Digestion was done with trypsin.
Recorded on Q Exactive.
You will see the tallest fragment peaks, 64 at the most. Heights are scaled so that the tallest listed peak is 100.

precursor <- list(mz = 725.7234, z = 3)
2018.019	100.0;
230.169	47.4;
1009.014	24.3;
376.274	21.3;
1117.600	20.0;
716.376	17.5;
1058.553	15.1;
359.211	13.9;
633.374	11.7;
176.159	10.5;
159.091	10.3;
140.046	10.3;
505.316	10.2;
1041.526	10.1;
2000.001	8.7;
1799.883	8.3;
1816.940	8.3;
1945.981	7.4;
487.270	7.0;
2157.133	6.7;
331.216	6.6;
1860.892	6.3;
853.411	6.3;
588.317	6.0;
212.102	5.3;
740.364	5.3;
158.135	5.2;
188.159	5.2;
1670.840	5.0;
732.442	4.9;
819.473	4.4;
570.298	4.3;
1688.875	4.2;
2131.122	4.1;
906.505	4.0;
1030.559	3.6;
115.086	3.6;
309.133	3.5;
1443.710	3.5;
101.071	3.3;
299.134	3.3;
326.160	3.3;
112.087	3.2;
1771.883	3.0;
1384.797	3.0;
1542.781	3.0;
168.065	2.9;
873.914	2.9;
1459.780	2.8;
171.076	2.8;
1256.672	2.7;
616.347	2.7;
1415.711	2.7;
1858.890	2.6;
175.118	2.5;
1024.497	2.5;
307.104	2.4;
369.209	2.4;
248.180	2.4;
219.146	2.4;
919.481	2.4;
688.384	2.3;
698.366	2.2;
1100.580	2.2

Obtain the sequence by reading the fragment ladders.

Precursor m/z = 725.7234, charge = 3+, neutral mass = 2174.148 Da.

y-ion series, C-terminus onward, starting at 19.018 (water plus a proton):
y1 376.274: +357.256 = K(+229.16)
y2 505.316: +129.042 = E
y3 633.374: +128.058 = Q
y4 732.442: +99.068 = V
y5 819.473: +87.031 = S
y6 906.505: +87.032 = S
y8 1117.600: +211.095 = tentatively N + P, order unknown
y10 1459.780: +342.180 = tentatively R + W, order unknown
y12 1688.875: +229.095 = tentatively Q + T, order unknown
y13 1816.940: +128.065 = Q
Mass difference, last y ion to MH+: 358.22 = E with the terminal +229.16

b series, read from the N-terminus, starting from a proton (1.007):
b1 359.211: +358.204 = E with the terminal +229.16
b2 487.270: +128.059 = Q
b3 588.317: +101.047 = T
b4 716.376: +128.059 = Q
b6 1058.553: +342.177 = tentatively R + W, order unknown
b(n) 1443.710: +385.157 = an open gap
b(n) 1542.781: +99.071 = V
b(n) 1670.840: +128.059 = Q
b(n) 1799.883: +129.043 = E
MH+ - H2O - last b ion: 357.26 = K(+229.16)

Partial sequence: [TMT6plex]-EQTQ(342.177 Da)(211.095 Da)SSVQEK[TMT6plex].

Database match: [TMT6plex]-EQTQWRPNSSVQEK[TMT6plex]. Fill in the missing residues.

342.177 = WR (calculated 342.180)
211.095 = PN (calculated 211.096)
Peptide mass: 2174.149 Da (calculated).

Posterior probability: 99%
Annotated peaks:
mz,ion
376.27,y1
505.32,y2
633.37,y3
732.44,y4
819.47,y5
906.51,y6
1117.60,y8
1459.78,y10
1688.88,y12
1816.94,y13
359.21,b1
487.27,b2
588.32,b3
716.38,b4
1058.55,b6
1443.71,b10
1542.78,b11
1670.84,b12
1799.88,b13
616.35,y3-NH3
1100.58,y8-NH3
1256.67,y9-NH3
698.37,b4-H2O
1041.53,b6-NH3
331.22,a1
688.38,a4
1030.56,a6
1415.71,a10
1771.88,a13
212.10,internal PN
299.13,internal PNS
101.07,imm. Q
112.09,imm. R-NH3
159.09,imm. W
230.17,intact tag